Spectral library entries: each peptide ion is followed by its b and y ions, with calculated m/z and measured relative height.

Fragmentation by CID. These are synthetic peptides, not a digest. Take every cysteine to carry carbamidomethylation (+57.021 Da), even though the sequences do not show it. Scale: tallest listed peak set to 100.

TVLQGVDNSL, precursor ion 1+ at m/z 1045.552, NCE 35
314.207; 1 (b3)
333.177; 1 (y3)
442.266; 6 (b4)
448.204; 4 (y4)
499.287; 5 (b5)
547.272; 5 (y5)
598.356; 29 (b6)
604.294; 22 (y6)
713.383; 24 (b7)
732.352; 47 (y7)
827.426; 37 (b8)
845.436; 93 (y8)
914.458; 100 (b9)
944.505; 2 (y9)

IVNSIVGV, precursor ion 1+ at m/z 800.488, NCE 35
327.203; 9 (b3)
387.260; 3 (y4)
414.235; 16 (b4)
474.292; 1 (y5)
527.319; 40 (b5)
588.335; 7 (y6)
626.387; 41 (b6)
683.409; 100 (b7)
687.404; 6 (y7)

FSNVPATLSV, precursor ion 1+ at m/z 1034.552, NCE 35
545.272; 2 (b5)
587.340; 89 (y6)
616.309; 7 (b6)
686.408; 6 (y7)
717.357; 13 (b7)
800.451; 4 (y8)
830.441; 100 (b8)
887.483; 9 (y9)
917.473; 54 (b9)

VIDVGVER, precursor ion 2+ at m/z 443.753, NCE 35
175.119; 2 (y1)
213.160; 27 (b2)
304.162; 3 (y2)
328.187; 13 (b3)
394.219; 2 (y7++)
403.230; 4 (y3)
427.255; 15 (b4)
460.251; 30 (y4)
484.277; 3 (b5)
559.320; 13 (y5)
583.345; 2 (b6)
674.347; 100 (y6)
712.388; 1 (b7)
787.431; 3 (y7)

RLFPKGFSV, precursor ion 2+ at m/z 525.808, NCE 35
205.118; 19 (y2)
270.192; 6 (b2)
321.708; 2 (b5++)
350.219; 2 (b6++)
352.187; 4 (y3)
391.216; 10 (y7++)
409.208; 33 (y4)
417.261; 100 (b3)
423.753; 30 (b7++)
447.758; 1 (y8++)
467.269; 27 (b8++)
514.314; 7 (b4)
537.303; 4 (y5)
634.356; 32 (y6)
642.409; 61 (b5)
699.430; 15 (b6)
781.424; 5 (y7)
846.498; 20 (b7)
894.508; 4 (y8)